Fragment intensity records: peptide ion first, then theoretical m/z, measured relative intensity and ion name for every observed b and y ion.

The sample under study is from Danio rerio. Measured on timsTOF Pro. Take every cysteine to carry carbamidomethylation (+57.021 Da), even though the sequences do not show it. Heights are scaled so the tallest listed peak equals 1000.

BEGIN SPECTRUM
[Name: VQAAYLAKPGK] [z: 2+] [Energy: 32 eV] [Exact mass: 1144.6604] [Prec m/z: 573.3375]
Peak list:
mz:299.171 int:190 (b3)
mz:301.187 int:896 (y3)
mz:370.208 int:224 (b4)
mz:429.282 int:741 (y4)
mz:500.319 int:879 (y5)
mz:533.272 int:328 (b5)
mz:613.403 int:1000 (y6)
mz:776.466 int:689 (y7)
mz:847.504 int:207 (y8)
mz:918.541 int:707 (y9)
mz:1046.599 int:276 (y10)
END SPECTRUM

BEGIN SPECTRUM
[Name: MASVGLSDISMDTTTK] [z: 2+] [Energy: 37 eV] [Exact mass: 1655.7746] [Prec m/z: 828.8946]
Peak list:
mz:290.117 int:449 (b3)
mz:349.208 int:377 (y3)
mz:389.185 int:130 (b4)
mz:446.207 int:884 (b5)
mz:559.291 int:130 (b6)
mz:565.283 int:145 (y5)
mz:646.323 int:290 (b7)
mz:696.323 int:652 (y6)
mz:761.350 int:145 (b8)
mz:783.355 int:348 (y7)
mz:874.434 int:275 (b9)
mz:896.439 int:348 (y8)
mz:1011.466 int:420 (y9)
mz:1098.498 int:522 (y10)
mz:1207.533 int:464 (b12)
mz:1268.604 int:1000 (y12)
END SPECTRUM

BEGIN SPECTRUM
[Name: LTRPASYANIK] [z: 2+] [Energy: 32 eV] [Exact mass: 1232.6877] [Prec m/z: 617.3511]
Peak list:
mz:260.197 int:477 (y2)
mz:371.240 int:752 (b3)
mz:374.240 int:624 (y3)
mz:445.277 int:1000 (y4)
mz:468.293 int:119 (b4)
mz:539.330 int:183 (b5)
mz:608.340 int:330 (y5)
mz:626.362 int:596 (b6)
mz:695.372 int:376 (y6)
mz:766.409 int:101 (y7)
mz:789.425 int:431 (b7)
mz:860.462 int:321 (b8)
mz:863.462 int:257 (y8)
mz:974.505 int:908 (b9)
mz:1019.563 int:119 (y9)
mz:1087.589 int:83 (b10)
END SPECTRUM

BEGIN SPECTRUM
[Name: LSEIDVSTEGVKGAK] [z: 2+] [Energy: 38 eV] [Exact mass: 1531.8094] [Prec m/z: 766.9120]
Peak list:
mz:275.171 int:531 (y3)
mz:330.166 int:684 (b3)
mz:403.266 int:1000 (y4)
mz:443.250 int:255 (b4)
mz:502.335 int:255 (y5)
mz:558.277 int:102 (b5)
mz:559.356 int:449 (y6)
mz:657.345 int:194 (b6)
mz:688.399 int:255 (y7)
mz:744.377 int:337 (b7)
mz:789.446 int:684 (y8)
mz:876.479 int:877 (y9)
mz:975.547 int:224 (y10)
mz:1090.574 int:184 (y11)
mz:1332.701 int:337 (y13)
END SPECTRUM

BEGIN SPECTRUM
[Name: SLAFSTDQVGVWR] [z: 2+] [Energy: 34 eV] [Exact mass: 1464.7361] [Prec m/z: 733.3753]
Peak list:
mz:272.160 int:740 (b3)
mz:460.267 int:479 (y3)
mz:517.288 int:315 (y4)
mz:616.357 int:425 (y5)
mz:744.415 int:644 (y6)
mz:850.394 int:1000 (b8)
mz:1194.590 int:247 (y10)
END SPECTRUM